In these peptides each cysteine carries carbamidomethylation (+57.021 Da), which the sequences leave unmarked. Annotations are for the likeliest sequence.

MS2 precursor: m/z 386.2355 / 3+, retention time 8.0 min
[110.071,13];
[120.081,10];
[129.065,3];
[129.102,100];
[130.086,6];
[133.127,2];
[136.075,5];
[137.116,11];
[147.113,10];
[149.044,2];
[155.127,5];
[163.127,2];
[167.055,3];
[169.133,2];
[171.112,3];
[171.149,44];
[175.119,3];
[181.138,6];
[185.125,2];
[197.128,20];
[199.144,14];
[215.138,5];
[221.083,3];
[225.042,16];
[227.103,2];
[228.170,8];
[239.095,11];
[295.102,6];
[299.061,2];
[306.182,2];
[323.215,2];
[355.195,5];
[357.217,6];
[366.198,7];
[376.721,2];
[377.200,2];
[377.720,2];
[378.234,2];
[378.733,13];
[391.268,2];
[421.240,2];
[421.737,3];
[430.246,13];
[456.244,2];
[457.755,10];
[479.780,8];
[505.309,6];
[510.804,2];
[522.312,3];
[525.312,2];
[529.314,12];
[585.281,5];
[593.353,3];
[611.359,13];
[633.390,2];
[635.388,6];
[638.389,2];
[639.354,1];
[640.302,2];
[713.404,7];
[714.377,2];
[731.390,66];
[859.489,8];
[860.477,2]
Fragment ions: y1-18 (129.102); y1-17 (130.086); y1 (147.113); a2 (171.149); b2 (199.144); internal KPE (355.195); y6^2 (366.198); y3 (377.200); y7-18^2 (421.240); y7-17^2 (421.737); y7^2 (430.246); internal PEKT (456.244); y8^2 (479.780); y9^2 (529.314); internal PEKTE (585.281); y6 (731.390); y7 (859.489)
Candidate: VVVKPEKTEK [very high]
Elemental formula: C52H93N13O16
Share of listed intensity explained: 56%
Protein: Protein PRRC2C (PRRC2C, Q9Y520)
Residues: 1046-1055
Organism: Homo sapiens

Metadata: The sample originates from Homo sapiens. Peptides were generated by digestion with trypsin. Fragmentation method: HCD.